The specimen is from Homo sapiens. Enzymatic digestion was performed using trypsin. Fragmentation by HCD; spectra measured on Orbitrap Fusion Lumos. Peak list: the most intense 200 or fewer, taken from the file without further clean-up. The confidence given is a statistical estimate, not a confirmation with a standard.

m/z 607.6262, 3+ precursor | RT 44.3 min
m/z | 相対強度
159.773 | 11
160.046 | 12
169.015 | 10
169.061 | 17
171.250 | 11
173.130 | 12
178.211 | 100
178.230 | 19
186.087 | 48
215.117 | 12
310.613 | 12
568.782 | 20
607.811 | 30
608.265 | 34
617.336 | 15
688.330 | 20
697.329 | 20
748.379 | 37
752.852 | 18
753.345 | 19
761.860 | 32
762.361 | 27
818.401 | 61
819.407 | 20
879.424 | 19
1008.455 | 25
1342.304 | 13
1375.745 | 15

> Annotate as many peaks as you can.
y4 at 617.336, y5 at 748.379, y6 at 879.424, y7 at 1008.455, y8++ at 568.782, y10++ at 697.329, y11++ at 761.860, y12++ at 818.401, b2 at 186.087, y10-H2O++ at 688.330, y11-H2O++ at 752.852, y11-NH3++ at 753.345, b2-NH3 at 169.061, y11++ M+1 at 762.361

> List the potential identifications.
- GQIEEQKEMMEK(gg)AR 99%